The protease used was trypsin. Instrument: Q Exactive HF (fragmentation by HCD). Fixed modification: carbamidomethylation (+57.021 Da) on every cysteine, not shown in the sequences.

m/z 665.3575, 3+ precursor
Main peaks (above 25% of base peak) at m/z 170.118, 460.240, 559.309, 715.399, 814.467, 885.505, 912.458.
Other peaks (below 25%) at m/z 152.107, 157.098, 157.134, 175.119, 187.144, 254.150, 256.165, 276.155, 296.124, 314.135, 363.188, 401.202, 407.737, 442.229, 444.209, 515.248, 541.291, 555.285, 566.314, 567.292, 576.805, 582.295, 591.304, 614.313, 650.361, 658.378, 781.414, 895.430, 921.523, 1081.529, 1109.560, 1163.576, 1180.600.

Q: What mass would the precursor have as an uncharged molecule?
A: That works out to 1993.051 Da: (m/z − 1.00728) × 3.

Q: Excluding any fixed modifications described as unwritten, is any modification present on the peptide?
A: Yes, the peptide bears hydroxyisobutyrylation on K9.

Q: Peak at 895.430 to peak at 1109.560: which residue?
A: The distance between the peaks is 214.130, which fits the residue mass of lysine (K) with hydroxyisobutyrylation, 214.132.

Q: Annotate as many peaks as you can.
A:
276.155: y2 +EK
363.188: y3 +S
460.240: y4 +P
559.309: y5 +V
658.378: y6 +V
715.399: y7 +G
814.467: y8 +V
407.737: y8(2+)
885.505: y9 +A
567.292: b5
895.430: b8 +VND
1109.560: b9 +K(hib)
555.285: b9(2+)
1180.600: b10 +A
442.229: y4-18
1163.576: b10-17
582.295: b10-17(2+)
157.098: int. VG
256.165: int. VGV
296.124: int. PSE-18
314.135: int. PSE
401.202: int. DK(hib)A
444.209: int. NDK(hib)
515.248: int. NDK(hib)A

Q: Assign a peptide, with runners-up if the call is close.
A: KYAGFVNDK(hib)AVGVVPSEK
Assignment confidence: high